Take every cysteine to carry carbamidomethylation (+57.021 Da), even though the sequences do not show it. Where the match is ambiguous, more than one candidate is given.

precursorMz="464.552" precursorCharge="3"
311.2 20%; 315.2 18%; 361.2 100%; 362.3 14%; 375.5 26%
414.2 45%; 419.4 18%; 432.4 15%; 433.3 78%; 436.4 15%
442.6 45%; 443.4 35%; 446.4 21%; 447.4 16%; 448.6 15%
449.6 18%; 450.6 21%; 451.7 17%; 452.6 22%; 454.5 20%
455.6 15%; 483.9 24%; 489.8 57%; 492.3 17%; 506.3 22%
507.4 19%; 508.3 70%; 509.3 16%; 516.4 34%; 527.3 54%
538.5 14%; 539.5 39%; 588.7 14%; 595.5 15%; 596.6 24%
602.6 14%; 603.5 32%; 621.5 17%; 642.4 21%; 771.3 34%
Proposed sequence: DAQVLDELM[+15.9949]GER, almost certain, 99%
Mods: oxidation on M9; Molecular formula: C56H94N16O23S; Matched intensity: 60%; Bonds covered: 8 of 11; Observed mass: 1390.634 Da; Stretches of unproven order: D1-A2, G10-R12
Fragment assignments: 361.2 is y3 | 508.3 is y4 | 621.5 is y5 | 311.2 is y5²⁺ | 433.3 is y7²⁺ | 489.8 is y8²⁺ | 539.5 is y9²⁺ | 603.5 is y10²⁺ | 315.2 is b3 | 414.2 is b4 | 527.3 is b5 | 642.4 is b6 | 771.3 is b7 | 442.6 is b8²⁺ | 516.4 is b9²⁺ | 362.3 is y3 isotope

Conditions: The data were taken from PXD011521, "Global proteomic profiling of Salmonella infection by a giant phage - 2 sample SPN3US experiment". Cleavage enzyme: trypsin. The instrument in this experiment was LTQ Orbitrap Velos. Expect fragment mass errors of up to 0.5 m/z.